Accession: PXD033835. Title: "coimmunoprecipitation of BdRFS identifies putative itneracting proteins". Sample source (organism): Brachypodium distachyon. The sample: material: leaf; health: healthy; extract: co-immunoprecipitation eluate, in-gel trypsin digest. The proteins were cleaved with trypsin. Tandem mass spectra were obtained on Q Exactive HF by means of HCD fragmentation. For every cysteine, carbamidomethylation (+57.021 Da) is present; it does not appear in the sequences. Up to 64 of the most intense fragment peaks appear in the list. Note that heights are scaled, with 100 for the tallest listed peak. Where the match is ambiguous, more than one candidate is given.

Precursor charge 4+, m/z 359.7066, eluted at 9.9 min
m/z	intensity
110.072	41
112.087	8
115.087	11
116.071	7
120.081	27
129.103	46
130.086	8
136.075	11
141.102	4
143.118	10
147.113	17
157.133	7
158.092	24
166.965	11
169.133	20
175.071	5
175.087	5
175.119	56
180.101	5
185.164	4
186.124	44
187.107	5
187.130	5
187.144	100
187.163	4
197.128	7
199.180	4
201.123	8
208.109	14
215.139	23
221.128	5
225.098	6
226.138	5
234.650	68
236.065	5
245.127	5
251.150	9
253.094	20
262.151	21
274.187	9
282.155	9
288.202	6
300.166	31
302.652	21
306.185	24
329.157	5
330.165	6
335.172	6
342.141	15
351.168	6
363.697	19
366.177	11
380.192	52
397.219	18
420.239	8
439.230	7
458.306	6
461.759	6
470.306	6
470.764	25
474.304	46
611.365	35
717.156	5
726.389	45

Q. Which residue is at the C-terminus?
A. R, arginine.

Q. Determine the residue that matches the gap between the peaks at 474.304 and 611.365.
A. Spacing 137.061 -> histidine (H), residue mass 137.059.

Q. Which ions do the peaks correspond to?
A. imm H = 110.072 | imm R-NH3 = 112.087 | y(1)-NH3 = 158.092 | internal PV-CO = 169.133 | y(1) = 175.119 | b(2) = 186.124 | internal SV = 187.107 | b(2) isotope = 187.130 | internal TL-CO = 187.144 | internal PV = 197.128 | internal VT = 201.123 | internal TL = 215.139 | internal DH-CO = 225.098 | internal HL = 251.150 | internal DH = 253.094 | y(2) = 274.187 | b(3)-H2O = 282.155 | b(3) = 300.166 | y(5)²⁺ = 306.185 | internal TLD = 330.165 | y(6)²⁺ = 363.697 | internal LDH = 366.177 | b(4)-NH3 = 380.192 | b(4) = 397.219 | y(7)²⁺ = 420.239 | y(8)-H2O²⁺ = 461.759 | y(8)²⁺ = 470.764 | y(4) = 474.304 | y(5) = 611.365 | y(6) = 726.389

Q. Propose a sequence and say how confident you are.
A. GKNPVTLDHLSVR 0.99

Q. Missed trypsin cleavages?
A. 1 (after K2).